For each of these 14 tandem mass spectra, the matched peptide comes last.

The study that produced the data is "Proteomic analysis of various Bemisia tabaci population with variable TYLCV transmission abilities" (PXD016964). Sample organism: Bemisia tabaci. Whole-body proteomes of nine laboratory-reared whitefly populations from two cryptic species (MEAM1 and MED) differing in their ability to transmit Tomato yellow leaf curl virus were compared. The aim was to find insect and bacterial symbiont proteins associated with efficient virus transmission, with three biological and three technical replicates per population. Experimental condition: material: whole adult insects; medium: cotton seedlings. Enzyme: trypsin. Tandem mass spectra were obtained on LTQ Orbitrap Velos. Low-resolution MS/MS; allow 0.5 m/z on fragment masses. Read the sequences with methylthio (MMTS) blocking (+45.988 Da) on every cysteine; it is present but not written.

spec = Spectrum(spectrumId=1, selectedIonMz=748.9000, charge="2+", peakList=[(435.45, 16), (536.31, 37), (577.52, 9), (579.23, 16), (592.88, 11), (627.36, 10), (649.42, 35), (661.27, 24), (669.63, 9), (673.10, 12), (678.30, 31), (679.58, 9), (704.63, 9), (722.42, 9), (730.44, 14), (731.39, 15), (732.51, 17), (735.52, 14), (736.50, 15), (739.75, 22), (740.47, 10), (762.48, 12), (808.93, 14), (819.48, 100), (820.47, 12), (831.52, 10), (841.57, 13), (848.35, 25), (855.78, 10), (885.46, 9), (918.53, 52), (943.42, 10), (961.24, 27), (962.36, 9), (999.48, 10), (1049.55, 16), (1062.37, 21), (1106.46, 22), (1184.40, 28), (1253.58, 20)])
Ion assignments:
ion	m/z
y4	536.31
y5 +L	649.42
y6 +L	762.48
y7 +G	819.48
y8 +V	918.53
y9 +M	1049.55
y10 +G	1106.46
y11 +F	1253.58
y11^2	627.36
b5	579.23
b6 +V	678.30
b8 +GL	848.35
b10 +LT	1062.37
b6-NH3	661.27
b9-H2O	943.42
p-H2O^2	739.75
y7 13C	820.47
Candidate: DQFGMVGLLTFIR
Confidence: 0.99

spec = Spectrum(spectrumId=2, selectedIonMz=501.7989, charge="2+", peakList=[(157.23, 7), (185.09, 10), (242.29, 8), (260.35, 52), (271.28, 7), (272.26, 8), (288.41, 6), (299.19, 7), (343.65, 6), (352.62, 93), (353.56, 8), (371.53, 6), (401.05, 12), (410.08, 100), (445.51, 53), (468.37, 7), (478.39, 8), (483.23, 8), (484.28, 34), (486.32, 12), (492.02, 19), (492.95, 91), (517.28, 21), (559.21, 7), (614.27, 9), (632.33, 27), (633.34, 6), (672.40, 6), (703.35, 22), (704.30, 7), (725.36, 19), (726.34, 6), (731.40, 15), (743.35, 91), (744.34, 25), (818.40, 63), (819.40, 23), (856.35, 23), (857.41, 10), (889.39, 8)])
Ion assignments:
ion	m/z
y2 +IK	260.35
y4 +KE	517.28
y5 +D	632.33
y6 +V	731.40
y7 +S	818.40
y7^2	410.08
y8 +A	889.39
y8^2	445.51
b2 +LA	185.09
b3 +S	272.26
b5 +VD	486.32
b6 +K	614.27
b7 +E	743.35
b8 +I	856.35
y2-H2O	242.29
b7-H2O	725.36
a2	157.23
p-H2O^2	492.95
y5 13C	633.34
b7 13C	744.34
y7 13C	819.40
b8 13C	857.41
Candidate: LASVDKEIK
Confidence: 0.90

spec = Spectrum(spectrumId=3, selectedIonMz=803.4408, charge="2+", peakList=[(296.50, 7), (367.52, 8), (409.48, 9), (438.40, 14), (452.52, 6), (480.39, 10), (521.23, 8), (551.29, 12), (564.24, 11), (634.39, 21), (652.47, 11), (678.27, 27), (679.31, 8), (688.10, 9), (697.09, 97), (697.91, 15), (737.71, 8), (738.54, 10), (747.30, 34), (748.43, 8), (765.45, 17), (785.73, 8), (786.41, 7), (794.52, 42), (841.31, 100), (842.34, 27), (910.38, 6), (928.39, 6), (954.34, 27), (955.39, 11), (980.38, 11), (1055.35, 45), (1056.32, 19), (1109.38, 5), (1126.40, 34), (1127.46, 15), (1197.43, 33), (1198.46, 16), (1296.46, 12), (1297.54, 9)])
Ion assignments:
ion	m/z
y4	564.24
y5 +N	678.27
y6 +Y	841.31
y7 +I	954.34
y8 +T	1055.35
y9 +A	1126.40
y10 +A	1197.43
y11 +V	1296.46
b4	409.48
b5 +A	480.39
b6 +A	551.29
b7 +T	652.47
b8 +I	765.45
b9 +Y	928.39
y9-NH3	1109.38
b7-H2O	634.39
b9-H2O	910.38
y13^2 or b8-H2O	747.30
p-H2O^2	794.52
y5 13C	679.31
y6 13C	842.34
y7 13C	955.39
y8 13C	1056.32
y9 13C	1127.46
y10 13C	1198.46
y11 13C	1297.54
Candidate: IPVVAATIYNNQFR
Confidence: 0.99

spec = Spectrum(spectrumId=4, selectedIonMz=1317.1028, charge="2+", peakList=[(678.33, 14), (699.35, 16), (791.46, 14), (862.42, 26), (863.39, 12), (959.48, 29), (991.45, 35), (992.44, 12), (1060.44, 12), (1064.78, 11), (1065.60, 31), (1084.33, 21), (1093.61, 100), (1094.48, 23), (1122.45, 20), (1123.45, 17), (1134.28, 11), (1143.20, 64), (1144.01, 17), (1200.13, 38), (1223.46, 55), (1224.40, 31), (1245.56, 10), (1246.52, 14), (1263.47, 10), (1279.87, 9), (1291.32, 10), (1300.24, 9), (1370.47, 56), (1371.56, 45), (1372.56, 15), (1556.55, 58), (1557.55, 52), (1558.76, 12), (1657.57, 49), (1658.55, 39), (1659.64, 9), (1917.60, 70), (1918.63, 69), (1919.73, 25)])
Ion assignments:
ion	m/z
y5	678.33
y6 +L	791.46
y7 +A	862.42
y8 +E	991.45
y9 +M	1122.45
y10 +T	1223.46
y11 +F	1370.47
y12 +W	1556.55
y13 +T	1657.57
y15 +PY	1917.60
y17^2 +PN	1064.78
y18^2 +G	1093.61
y19^2 +V	1143.20
y20^2 +N	1200.13
b11	1263.47
y18-H2O^2	1084.33
b7-NH3	699.35
b10-NH3	1060.44
b11-H2O	1245.56
b11-NH3	1246.52
y15^2 or b9-NH3	959.48
y7 13C	863.39
y8 13C	992.44
y9 13C	1123.45
y10 13C	1224.40
y11 13C	1371.56
y12 13C	1557.55
y13 13C	1658.55
y15 13C	1918.63
Candidate: SFNVGPNPYTWFTMEALEDTWK
Confidence: 0.99

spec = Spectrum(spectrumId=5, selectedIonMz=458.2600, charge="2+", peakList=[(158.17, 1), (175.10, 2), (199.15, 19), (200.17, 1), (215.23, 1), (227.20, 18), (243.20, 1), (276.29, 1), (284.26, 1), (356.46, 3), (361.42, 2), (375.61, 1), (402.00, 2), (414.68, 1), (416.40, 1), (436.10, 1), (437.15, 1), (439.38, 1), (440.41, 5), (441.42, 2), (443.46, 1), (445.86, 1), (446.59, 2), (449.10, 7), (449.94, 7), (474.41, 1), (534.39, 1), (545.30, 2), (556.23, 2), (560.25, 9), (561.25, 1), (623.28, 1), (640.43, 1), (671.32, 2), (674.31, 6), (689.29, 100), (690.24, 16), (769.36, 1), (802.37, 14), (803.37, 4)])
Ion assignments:
ion	m/z
y5	560.25
y6 +E	689.29
y7 +L	802.37
y7^2	402.00
b2 +IL	227.20
y6-H2O	671.32
a2	199.15
p-H2O^2	449.10
y5 13C	561.25
y6 13C	690.24
y7 13C	803.37
Candidate: ILENAVEK
Confidence: 0.99

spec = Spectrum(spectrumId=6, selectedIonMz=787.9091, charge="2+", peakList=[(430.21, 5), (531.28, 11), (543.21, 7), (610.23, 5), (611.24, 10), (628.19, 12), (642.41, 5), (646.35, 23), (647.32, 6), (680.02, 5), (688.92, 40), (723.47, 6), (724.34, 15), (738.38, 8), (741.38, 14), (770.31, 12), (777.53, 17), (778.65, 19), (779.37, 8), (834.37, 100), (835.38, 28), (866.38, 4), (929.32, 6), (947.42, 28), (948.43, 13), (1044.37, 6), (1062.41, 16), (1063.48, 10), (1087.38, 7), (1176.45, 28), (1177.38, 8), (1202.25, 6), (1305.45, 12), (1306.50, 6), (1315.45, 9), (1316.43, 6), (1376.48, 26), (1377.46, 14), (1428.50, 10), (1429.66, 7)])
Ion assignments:
ion	m/z
y5	531.28
y6 +D	646.35
y7 +M	777.53
y8 +G	834.37
y9 +L	947.42
y10 +D	1062.41
y11 +N	1176.45
y12 +E	1305.45
y13 +A	1376.48
y13^2	688.92
y14^2 +V	738.38
b6	628.19
b7 +L	741.38
b12	1202.25
b13 +I	1315.45
b14 +I	1428.50
b6-H2O	610.23
b6-NH3	611.24
b7-H2O	723.47
b7-NH3	724.34
a8	770.31
p-H2O^2	778.65
y6 13C	647.32
y8 13C	835.38
y9 13C	948.43
y10 13C	1063.48
y11 13C	1177.38
y12 13C	1306.50
b13 13C	1316.43
y13 13C	1377.46
b14 13C	1429.66
Candidate: VVAENDLGMDSAIIK
Confidence: 0.99

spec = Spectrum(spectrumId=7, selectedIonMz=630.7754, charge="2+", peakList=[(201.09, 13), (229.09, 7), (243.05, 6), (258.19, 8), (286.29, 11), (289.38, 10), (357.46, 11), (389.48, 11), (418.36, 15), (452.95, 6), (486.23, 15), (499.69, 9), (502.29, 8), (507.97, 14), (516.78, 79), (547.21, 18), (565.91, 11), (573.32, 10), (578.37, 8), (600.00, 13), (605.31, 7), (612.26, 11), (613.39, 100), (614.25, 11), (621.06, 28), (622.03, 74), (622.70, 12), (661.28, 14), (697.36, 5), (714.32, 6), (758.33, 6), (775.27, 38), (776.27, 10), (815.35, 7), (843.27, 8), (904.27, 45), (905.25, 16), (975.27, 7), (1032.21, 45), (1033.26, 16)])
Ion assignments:
ion	m/z
y2 +NR	289.38
y3 +E	418.36
y4 +E	547.21
y5 +N	661.28
y6 +N	775.27
y7 +E	904.27
y7^2	452.95
y8 +A	975.27
y9 +G	1032.21
y9^2	516.78
y10^2 +I	573.32
b2 +DI	229.09
b3 +G	286.29
b5 +AE	486.23
b7 +NN	714.32
b8 +E	843.27
y6-NH3	758.33
b7-NH3	697.36
a2	201.09
a3	258.19
a8	815.35
p-H2O^2	622.03
y6 13C	776.27
y7 13C	905.25
y9 13C	1033.26
Candidate: DIGAENNEENR
Confidence: 0.99

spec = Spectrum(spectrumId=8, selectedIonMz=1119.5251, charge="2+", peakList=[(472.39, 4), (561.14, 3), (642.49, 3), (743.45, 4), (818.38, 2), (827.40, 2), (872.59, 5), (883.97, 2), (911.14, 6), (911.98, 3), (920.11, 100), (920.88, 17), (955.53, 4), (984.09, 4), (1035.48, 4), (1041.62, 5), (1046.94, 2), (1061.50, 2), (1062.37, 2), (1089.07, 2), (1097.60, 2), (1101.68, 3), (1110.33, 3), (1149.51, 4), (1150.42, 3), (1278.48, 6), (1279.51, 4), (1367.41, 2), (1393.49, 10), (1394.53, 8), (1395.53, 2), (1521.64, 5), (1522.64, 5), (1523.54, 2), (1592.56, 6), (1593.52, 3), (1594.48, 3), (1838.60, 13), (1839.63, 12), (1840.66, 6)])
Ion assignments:
ion	m/z
y4	472.39
y6 +GI	642.49
y7 +T	743.45
y8 +E	872.59
y9 +Y	1035.48
y10 +N	1149.51
y11 +E	1278.48
y12 +D	1393.49
y13 +Q	1521.64
y14 +A	1592.56
y16 +PC	1838.60
y16^2	920.11
y17^2 +A	955.53
y18^2 +G	984.09
y19^2 +D	1041.62
b11	1089.07
p-H2O^2	1110.33
y10 13C	1150.42
y11 13C	1279.51
y12 13C	1394.53
y13 13C	1522.64
y14 13C	1593.52
y16 13C	1839.63
Candidate: GVDGAPCAQDENYETGILLVK
Confidence: 0.99

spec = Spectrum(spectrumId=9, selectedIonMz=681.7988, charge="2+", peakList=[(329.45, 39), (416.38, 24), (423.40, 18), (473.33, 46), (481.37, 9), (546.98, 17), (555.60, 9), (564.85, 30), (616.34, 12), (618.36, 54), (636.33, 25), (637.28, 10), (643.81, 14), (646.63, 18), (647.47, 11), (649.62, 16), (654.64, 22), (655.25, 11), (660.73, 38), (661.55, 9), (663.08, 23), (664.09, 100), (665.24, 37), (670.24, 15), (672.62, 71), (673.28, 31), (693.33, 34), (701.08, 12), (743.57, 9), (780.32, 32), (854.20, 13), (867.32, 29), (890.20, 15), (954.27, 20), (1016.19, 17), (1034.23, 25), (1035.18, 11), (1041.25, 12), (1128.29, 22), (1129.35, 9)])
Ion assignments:
ion	m/z
y3 +PGR	329.45
y4 +S	416.38
y5 +G	473.33
y6 +Y	636.33
y7 +G	693.33
y8 +S	780.32
y9 +S	867.32
y10 +S	954.27
y11 +S	1041.25
y12 +S	1128.29
y12^2	564.85
b7	670.24
b9 +GY	890.20
b11 +GS	1034.23
p-H2O^2	672.62
y6 13C	637.28
b11 13C	1035.18
y12 13C	1129.35
Candidate: SFSSSSSGYGSPGR
Confidence: 0.99

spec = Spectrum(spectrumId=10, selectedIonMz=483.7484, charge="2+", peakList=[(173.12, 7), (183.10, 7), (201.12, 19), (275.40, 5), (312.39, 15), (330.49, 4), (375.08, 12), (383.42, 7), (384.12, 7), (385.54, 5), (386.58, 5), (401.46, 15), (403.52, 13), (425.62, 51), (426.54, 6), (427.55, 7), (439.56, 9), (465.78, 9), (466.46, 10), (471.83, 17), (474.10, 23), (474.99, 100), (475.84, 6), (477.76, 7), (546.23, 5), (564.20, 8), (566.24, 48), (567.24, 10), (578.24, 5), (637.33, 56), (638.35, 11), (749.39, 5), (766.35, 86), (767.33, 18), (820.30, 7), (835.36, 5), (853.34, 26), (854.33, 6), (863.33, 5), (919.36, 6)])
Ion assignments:
ion	m/z
y4	566.24
y5 +A	637.33
y6 +E	766.35
y7 +S	853.34
b2 +LS	201.12
b5 +EAY	564.20
b7 +QQ	820.30
y6-NH3	749.39
y7-H2O	835.36
b2-H2O	183.10
b5-H2O	546.23
a2	173.12
p-H2O^2	474.99
y4 13C	567.24
y5 13C	638.35
y6 13C	767.33
y7 13C	854.33
Candidate: LSEAYQQK
Confidence: 0.99

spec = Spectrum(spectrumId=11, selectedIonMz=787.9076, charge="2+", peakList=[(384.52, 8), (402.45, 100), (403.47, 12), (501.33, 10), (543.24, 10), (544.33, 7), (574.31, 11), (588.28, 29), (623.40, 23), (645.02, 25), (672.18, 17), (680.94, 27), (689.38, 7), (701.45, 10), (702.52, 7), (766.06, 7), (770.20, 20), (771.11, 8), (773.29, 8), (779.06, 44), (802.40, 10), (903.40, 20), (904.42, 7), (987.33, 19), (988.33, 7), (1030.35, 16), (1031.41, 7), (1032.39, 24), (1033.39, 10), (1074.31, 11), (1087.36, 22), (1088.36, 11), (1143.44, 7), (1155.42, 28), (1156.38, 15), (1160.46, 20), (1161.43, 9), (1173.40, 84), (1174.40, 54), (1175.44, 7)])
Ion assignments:
ion	m/z
y4	402.45
y5 +V	501.33
y6 +S	588.28
y7 +L	701.45
y8 +T	802.40
y9 +T	903.40
y10 +E	1032.39
y11 +Q	1160.46
y12^2 +K	645.02
b6	543.24
b7 +E	672.18
b8 +T	773.29
b10 +TL	987.33
b11 +S	1074.31
b12 +V	1173.40
y11-NH3	1143.44
b12-H2O	1155.42
p-H2O^2	779.06
y4 13C	403.47
y9 13C	904.42
b10 13C	988.33
y10 13C	1033.39
b12-H2O 13C	1156.38
y11 13C	1161.43
b12 13C	1174.40
Candidate: GGGDKQETTLSVPASK
Confidence: 0.99

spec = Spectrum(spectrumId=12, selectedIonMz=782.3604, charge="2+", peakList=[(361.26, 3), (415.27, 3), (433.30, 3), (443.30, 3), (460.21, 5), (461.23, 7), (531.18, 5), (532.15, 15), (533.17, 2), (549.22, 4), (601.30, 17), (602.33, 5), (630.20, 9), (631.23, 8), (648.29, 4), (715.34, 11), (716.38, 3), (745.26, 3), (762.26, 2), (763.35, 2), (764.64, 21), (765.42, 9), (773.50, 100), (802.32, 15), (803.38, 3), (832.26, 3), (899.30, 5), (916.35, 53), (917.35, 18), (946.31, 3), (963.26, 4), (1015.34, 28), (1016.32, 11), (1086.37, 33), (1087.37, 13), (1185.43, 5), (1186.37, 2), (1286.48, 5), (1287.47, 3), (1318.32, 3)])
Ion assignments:
ion	m/z
y5	601.30
y6 +N	715.34
y7 +S	802.32
y8 +N	916.35
y9 +V	1015.34
y10 +A	1086.37
y11 +V	1185.43
y12 +T	1286.48
b5	549.22
b6 +V	648.29
b7 +N	762.26
b9 +SN	963.26
b12 +PEE	1318.32
y8-NH3	899.30
b4-H2O	460.21
b4-NH3	461.23
b5-H2O	531.18
b5-NH3	532.15
b6-H2O	630.20
b7-NH3	745.26
b8-NH3	832.26
b9-NH3	946.31
p-H2O^2	773.50
b5-NH3 13C	533.17
y5 13C	602.33
y6 13C	716.38
y7 13C	803.38
y8 13C	917.35
y9 13C	1016.32
y10 13C	1087.37
y11 13C	1186.37
y12 13C	1287.47
Candidate: QCTVAVNSNPEEVK
Confidence: 0.99

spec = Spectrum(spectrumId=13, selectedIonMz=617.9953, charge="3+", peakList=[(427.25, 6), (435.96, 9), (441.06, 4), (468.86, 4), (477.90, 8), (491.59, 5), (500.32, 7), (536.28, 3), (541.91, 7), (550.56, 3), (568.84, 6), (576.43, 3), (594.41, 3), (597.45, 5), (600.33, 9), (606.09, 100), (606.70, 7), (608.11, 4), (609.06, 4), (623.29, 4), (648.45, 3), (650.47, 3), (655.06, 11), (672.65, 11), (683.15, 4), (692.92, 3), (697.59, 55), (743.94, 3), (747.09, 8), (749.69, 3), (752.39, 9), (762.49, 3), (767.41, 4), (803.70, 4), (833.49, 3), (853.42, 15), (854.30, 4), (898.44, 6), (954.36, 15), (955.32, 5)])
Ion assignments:
ion	m/z
y4	536.28
y5 +S	623.29
y6 +E	752.39
y7 +T	853.42
y8 +T	954.36
y8^2	477.90
b8	898.44
b9^2 +T	500.32
b7-H2O	767.41
y7 13C	854.30
y8 13C	955.32
Candidate: VKNLENSLTTESFLEK
Confidence: 0.90

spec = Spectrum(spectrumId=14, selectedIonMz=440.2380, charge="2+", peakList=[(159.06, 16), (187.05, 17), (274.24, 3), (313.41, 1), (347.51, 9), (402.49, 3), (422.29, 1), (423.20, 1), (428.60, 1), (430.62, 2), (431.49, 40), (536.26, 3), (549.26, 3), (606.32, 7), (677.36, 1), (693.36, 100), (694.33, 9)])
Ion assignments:
ion	m/z
y4	549.26
y5 +G	606.32
y6 +S	693.36
y6^2	347.51
b2 +SV	187.05
b3 +S	274.24
a2	159.06
p-H2O^2	431.49
y6 13C	694.33
Candidate: SVSGFNLR
Confidence: 0.99